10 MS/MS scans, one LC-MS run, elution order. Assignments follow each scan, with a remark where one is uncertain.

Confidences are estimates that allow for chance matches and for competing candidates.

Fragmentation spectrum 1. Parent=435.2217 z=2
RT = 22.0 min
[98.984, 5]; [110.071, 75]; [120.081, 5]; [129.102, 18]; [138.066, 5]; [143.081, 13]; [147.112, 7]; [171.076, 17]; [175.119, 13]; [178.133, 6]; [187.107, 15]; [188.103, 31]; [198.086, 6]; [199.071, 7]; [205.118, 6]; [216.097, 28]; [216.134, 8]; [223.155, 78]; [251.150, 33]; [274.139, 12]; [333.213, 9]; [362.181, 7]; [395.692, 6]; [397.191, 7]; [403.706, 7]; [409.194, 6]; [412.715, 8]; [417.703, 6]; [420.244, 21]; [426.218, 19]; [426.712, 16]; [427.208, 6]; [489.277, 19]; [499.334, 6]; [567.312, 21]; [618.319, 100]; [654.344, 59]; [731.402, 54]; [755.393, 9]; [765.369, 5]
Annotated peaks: y1 +K at 147.112, y2 +K(+58.01) at 333.213, y3 +S at 420.244, y4 +F at 567.312, y5 +S at 654.344, y6 +T at 755.393, b2 +NT at 216.097, y1-H2O at 129.102, b2-H2O at 198.086, b2-NH3 at 199.071, a2 at 188.103, precursor-H2O^2 at 426.218, precursor-NH3^2 at 426.712, imm F at 120.081
Candidates, best first: {"NTSFSK(+58.01)K": 0.60, "NTSFSKK(+58.01)": 0.10}
These differ only in where the modification sits.

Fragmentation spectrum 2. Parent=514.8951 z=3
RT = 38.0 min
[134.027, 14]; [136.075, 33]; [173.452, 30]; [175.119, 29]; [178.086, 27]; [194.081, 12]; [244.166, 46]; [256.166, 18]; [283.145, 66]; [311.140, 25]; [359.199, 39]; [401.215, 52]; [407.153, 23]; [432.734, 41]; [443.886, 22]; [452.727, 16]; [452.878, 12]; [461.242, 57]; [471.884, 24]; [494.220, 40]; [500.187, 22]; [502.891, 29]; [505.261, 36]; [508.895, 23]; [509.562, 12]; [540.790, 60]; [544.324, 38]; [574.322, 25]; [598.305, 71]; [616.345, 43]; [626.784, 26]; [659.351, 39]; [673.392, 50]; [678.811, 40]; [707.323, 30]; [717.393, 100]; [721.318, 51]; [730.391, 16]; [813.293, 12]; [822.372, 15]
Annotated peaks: y1 +R at 175.119, y4 +QQI at 544.324, y5 +D at 659.351, y6 +A at 730.391, y9^2 +GRH at 540.790, y10^2 +D at 598.305, y11^2 +C[+58.0055] at 678.811, y11^3 at 452.878, y12^2 +G at 707.323, y12^3 at 471.884, b7 at 813.293, b7^2 at 407.153, b9^2 +AD at 500.187, precursor-H2O^3 at 508.895
Candidates, best first: {"[+27.9949]-TGC[+58.0055]DGRHADQQIR": 0.30, "T[+27.9949]GC[+58.0055]DGRHADQQIR": 0.05}
These differ only in where the modification sits.

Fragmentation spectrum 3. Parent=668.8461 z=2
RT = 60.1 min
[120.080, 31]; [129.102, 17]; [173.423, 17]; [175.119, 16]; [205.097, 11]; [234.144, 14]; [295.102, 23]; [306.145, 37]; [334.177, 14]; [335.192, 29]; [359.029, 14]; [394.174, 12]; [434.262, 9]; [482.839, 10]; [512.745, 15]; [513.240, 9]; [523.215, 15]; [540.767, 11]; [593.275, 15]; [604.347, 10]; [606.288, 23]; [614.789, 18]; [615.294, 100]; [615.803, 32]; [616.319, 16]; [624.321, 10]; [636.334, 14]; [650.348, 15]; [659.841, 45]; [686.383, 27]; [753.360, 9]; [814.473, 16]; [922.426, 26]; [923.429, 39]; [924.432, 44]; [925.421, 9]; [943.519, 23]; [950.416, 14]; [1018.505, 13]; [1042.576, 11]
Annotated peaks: y1 +R at 175.119, y6 at 686.383, y7 +K at 814.473, y8 +E at 943.519, y9 +V at 1042.576, b2 +(+27.99)-EH at 295.102, b3 +V at 394.174, b4 +E at 523.215, b8 at 950.416, a8 at 922.426, precursor-H2O^2 at 659.841
Candidates, best first: {"(+27.99)-EHVEKPSDVLR": 0.75}

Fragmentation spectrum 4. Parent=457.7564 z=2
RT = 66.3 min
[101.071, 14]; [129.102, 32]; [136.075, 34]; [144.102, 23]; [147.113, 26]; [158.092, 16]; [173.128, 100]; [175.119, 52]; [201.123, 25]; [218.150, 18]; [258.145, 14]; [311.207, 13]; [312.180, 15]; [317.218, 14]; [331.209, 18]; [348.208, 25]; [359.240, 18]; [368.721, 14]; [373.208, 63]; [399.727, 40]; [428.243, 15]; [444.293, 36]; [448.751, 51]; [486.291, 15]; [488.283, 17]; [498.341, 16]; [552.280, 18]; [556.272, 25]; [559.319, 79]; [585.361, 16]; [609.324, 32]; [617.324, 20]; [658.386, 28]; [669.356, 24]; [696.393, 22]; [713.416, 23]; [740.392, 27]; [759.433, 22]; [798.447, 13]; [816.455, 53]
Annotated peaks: y1 +R at 175.119, y3 +LA at 359.240, y4 +E at 488.283, y5 +E at 617.324, b4 at 556.272, b5 +L at 669.356, b6 +A at 740.392, y1-NH3 at 158.092, precursor-H2O^2 at 448.751
Candidates, best first: {"(+27.99)-LREELAR": 0.70}

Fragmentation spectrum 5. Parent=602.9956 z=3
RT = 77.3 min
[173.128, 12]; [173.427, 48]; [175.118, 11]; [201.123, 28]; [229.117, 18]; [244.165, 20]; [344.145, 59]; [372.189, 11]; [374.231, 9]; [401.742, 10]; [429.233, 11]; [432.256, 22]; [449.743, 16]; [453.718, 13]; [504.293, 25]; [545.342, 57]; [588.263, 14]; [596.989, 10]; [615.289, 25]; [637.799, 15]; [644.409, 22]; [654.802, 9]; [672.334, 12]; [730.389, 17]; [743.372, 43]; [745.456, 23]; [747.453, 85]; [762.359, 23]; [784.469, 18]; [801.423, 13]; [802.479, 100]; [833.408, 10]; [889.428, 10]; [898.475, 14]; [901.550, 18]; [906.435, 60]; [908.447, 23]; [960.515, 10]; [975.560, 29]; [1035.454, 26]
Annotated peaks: y1 +R at 175.118, y3 +AK(+58.01) at 432.256, y4 +I at 545.342, y5 +V at 644.409, y6 +T at 745.456, y7 +G at 802.479, y7^2 at 401.742, y8 +V at 901.550, b7 at 672.334, b8 +A at 743.372, b8^2 at 372.189, b9 +Y at 906.435, b9^2 at 453.718, y7-H2O at 784.469, precursor-H2O^3 at 596.989, internal TV-CO at 173.128, internal TV at 201.123
Candidates, best first: {"TNDKAAAAYVGTVIAK(+58.01)R": 0.75}

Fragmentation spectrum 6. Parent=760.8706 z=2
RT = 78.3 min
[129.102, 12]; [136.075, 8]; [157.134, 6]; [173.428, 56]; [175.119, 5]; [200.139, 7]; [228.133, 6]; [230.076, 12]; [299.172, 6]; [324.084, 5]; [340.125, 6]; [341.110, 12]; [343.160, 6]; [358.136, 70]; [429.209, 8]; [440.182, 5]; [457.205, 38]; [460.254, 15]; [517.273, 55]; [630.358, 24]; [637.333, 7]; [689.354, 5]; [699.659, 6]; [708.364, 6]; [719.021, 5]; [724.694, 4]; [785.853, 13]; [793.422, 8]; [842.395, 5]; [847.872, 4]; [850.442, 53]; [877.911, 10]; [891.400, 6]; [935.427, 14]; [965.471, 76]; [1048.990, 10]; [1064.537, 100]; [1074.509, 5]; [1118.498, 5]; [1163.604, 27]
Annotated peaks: y1 +R at 175.119, y4 +PST at 460.254, y5 +G at 517.273, y6 +L at 630.358, y7 +Y at 793.422, y8 +G at 850.442, y9 +D at 965.471, y10 +V at 1064.537, y11 +V at 1163.604, b2 +ND at 230.076, b3 +Q at 358.136, b4 +V at 457.205, y12-H2O^2 at 637.333, b3-H2O at 340.125, b3-NH3 at 341.110, b4-NH3 at 440.182, a4 at 429.209, internal QV-CO at 200.139, internal QV at 228.133, internal DQV at 343.160, imm Y at 136.075
Candidates, best first: {"NDQVVDGYLGPSTR": 0.75}

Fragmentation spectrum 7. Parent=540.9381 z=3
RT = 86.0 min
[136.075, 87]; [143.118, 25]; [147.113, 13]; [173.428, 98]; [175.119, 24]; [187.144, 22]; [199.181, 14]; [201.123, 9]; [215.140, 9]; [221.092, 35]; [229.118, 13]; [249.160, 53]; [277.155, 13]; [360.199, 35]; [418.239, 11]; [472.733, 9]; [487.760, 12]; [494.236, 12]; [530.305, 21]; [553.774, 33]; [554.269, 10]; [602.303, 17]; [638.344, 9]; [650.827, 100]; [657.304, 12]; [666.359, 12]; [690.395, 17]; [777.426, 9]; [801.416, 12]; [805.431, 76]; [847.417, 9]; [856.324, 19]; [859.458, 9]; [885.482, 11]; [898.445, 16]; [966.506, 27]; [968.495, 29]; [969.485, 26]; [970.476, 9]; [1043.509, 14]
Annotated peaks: y1 +R at 175.119, y4 +GFD at 494.236, y5 +Y at 657.304, y8 +GLA at 898.445, y9 +A at 969.485, y10^2 +H at 553.774, y11^2 +P at 602.303, y12^2 +P at 650.827, b2 +YG at 221.092, imm Y at 136.075
Candidates, best first: {"YGVPPHAGLAYGFDR with an M+1 precursor": 0.99}
PTMs: none | Share of listed intensity explained: 37% | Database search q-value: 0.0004 | Protein's organism: [Clostridium] asparagiforme

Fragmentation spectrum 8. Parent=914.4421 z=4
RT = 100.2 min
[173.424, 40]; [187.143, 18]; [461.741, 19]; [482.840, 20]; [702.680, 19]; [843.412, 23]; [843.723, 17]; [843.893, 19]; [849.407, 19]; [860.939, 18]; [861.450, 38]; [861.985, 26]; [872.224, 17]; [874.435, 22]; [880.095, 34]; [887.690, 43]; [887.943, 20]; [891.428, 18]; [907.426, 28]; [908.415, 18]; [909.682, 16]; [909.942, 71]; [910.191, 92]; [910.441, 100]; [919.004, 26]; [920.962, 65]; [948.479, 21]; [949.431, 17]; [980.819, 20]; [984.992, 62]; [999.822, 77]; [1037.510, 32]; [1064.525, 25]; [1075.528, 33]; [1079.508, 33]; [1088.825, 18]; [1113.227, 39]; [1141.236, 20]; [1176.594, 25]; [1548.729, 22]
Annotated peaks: y7^2 at 461.741, y8 +D at 1037.510, y16^2 at 920.962, y17^2 +Q at 984.992, y18^3 +H at 702.680, b7 at 849.407, b8 +V at 948.479, b10 +LD at 1176.594, b13 +EEN at 1548.729, b15^2 +HQ at 907.426, precursor-H2O^4 at 909.682, precursor-NH3^4 at 909.942, precursor-NH3^4 isotope at 910.191, precursor-NH3^4 2nd isotope at 910.441
Candidates, best first: {"SLRFESEVLDEENHQGVAVVNYTDRETPYTR with an M+1 precursor": 0.90}
PTMs: none | Share of listed intensity explained: 46% | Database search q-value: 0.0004

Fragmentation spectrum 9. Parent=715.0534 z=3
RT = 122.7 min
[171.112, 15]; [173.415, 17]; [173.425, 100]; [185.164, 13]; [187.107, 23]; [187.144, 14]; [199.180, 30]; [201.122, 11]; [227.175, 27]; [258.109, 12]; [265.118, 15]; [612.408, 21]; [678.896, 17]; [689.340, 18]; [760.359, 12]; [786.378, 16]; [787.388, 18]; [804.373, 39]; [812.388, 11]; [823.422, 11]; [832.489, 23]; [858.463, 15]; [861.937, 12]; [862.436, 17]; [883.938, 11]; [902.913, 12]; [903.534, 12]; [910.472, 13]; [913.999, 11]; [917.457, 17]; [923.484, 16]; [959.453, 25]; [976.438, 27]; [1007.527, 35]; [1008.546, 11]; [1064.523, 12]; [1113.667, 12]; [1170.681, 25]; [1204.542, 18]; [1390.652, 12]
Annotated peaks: y6 at 612.408, y8 +GY at 832.489, y9 +A at 903.534, y11 +PL at 1113.667, y12 +G at 1170.681, y13^2 +K[+58.0055] at 678.896, y16^2 +C[+58.0055]VV at 858.463, b2 +GL at 171.112, y17-H2O^2 at 913.999
Candidates, best first: {"GLQEC[+58.0055]VVK[+58.0055]GPLAGYPVVGLK": 0.40}

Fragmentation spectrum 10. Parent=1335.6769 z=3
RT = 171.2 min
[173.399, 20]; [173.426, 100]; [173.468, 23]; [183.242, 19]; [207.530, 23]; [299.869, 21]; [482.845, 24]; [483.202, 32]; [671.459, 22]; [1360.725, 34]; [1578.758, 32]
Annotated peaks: y14 at 1360.725, y16 +GC[+58.0055] at 1578.758
Candidates, best first: {"LGAGAGETVTFDQVLVVNNGELQIGC[+58.0055]PTVSGATVTATVEK with an M+1 precursor": 0.55}

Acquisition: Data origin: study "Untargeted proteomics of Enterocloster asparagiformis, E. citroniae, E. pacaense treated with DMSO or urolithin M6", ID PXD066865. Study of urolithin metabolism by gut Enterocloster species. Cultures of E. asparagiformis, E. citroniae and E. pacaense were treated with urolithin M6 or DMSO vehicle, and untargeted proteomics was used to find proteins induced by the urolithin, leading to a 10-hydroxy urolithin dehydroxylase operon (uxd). Sample details: material: cell lysate; treatment: vehicle (DMSO); time: 4 h. Proteins were subjected to digestion with trypsin. MS/MS acquired on Orbitrap Fusion.